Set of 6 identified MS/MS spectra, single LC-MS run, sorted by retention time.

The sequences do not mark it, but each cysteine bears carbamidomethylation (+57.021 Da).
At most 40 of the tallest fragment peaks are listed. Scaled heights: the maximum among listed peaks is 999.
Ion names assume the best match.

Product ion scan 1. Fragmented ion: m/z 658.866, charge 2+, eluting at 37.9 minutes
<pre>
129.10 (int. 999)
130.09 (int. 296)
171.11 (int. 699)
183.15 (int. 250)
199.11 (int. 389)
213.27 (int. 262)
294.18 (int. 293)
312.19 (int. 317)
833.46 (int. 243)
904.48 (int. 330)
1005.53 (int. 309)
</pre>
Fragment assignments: 833.46 (y8); 904.48 (y9 +A); 1005.53 (y10 +T); 199.11 (b2 +TP); 312.19 (b3 +L); 129.10 (y1-H2O); 130.09 (y1-NH3); 294.18 (b3-H2O); 171.11 (a2)
Peptide: TPLTAGAMGEIKK
Est. probability: 0.90
Explained intensity: 88%
Order not fixed by the main ion series: T1-P2, G6-K13

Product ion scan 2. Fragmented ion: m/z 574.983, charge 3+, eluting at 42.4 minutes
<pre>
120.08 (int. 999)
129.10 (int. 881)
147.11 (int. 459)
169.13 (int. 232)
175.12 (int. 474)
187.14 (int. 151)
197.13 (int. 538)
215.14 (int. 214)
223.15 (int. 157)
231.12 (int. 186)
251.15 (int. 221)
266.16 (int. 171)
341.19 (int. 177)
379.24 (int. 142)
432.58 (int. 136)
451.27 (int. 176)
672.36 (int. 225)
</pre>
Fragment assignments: 147.11 (y1 +K); 341.19 (y3 +GH); 672.36 (y6 +TMV); 266.16 (b2 +KH); 379.24 (b3 +I); 129.10 (y1-H2O); 120.08 (imm(F))
Peptide: KHIPVFVTETMVGHK
Est. probability: 0.90
Explained intensity: 55%
Order not fixed by the main ion series: K1-H2, P4-E9, T10-V12, G13-H14

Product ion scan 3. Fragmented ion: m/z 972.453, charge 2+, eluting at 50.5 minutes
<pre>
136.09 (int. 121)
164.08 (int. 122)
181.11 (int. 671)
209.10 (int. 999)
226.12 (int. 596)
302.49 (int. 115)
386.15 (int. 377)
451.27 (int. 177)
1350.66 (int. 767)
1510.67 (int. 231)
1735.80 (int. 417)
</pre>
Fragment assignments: 451.27 (y3 +IYR); 1350.66 (y12); 1510.67 (y13 +C); 1735.80 (y15 +PQ); 209.10 (b2 +HA); 181.11 (a2); 226.12 (int. PQ); 386.15 (int. PQC)
Peptide: HAPQCPESSAAIEDIYR
Est. probability: 0.90
Explained intensity: 92%
Order not fixed by the main ion series: H1-A2, P3-Q4, P6-D14, I15-R17

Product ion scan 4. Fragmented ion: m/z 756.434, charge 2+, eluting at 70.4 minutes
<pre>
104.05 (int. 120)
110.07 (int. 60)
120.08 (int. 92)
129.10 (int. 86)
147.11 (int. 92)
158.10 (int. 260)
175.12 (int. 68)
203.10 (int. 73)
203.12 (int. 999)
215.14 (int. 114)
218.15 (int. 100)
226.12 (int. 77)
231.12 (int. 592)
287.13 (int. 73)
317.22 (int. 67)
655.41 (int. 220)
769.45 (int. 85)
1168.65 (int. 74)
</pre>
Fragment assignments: 147.11 (y1 +K); 218.15 (y2 +A); 317.22 (y3 +V); 655.41 (y6 +PQL); 769.45 (y7 +N); 1168.65 (y11); 231.12 (b2 +MV); 129.10 (y1-H2O); 203.12 (a2); 215.14 (int. LT); 226.12 (int. PQ); 287.13 (int. TGQ); 104.05 (imm(M))
Peptide: MVLTGQINPQLVAK
Est. probability: 0.99
Explained intensity: 83%
Order not fixed by the main ion series: M1-V2, T4-I7, P9-L11

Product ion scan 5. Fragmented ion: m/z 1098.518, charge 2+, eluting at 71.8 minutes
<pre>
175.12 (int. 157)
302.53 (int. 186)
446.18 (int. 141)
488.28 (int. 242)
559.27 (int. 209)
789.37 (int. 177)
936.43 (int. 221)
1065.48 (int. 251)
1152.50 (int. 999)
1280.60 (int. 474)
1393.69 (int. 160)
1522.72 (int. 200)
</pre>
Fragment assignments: 175.12 (y1 +R); 488.28 (y4 +ELA); 789.37 (y7 +GED); 936.43 (y8 +F); 1065.48 (y9 +E); 1152.50 (y10 +S); 1280.60 (y11 +K); 1393.69 (y12 +L); 1522.72 (y13 +E); 446.18 (b4); 559.27 (b5 +L)
Peptide: SKDDLDELKSEFGEDELAR
Est. probability: 0.99
Explained intensity: 95%
Order not fixed by the main ion series: S1-D4, G13-D15, E16-A18

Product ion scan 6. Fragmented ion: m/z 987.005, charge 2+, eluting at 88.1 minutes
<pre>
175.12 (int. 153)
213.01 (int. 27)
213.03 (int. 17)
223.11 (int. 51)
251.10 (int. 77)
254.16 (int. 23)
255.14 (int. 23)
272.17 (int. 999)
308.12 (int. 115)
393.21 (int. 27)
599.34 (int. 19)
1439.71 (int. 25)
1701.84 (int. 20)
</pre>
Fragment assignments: 175.12 (y1 +R); 272.17 (y2 +P); 1439.71 (y12); 251.10 (b2 +SY); 308.12 (b3 +G); 1701.84 (b15); 254.16 (y2-H2O); 255.14 (y2-NH3); 223.11 (a2); 393.21 (int. KYT)
Peptide: SYGLIDEGKYTFLVDPR
Est. probability: 0.90
Explained intensity: 96%
Order not fixed by the main ion series: S1-Y2, D6-D15

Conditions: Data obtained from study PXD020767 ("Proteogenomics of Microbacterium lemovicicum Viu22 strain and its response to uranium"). The sample originates from Microbacterium sp. LEw-1055. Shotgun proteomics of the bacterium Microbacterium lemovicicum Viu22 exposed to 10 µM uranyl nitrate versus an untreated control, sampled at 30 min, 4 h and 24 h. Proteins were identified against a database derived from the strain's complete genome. Sample details: strain: Viu22. Protein digestion was performed with trypsin. These spectra were measured on Q Exactive HF.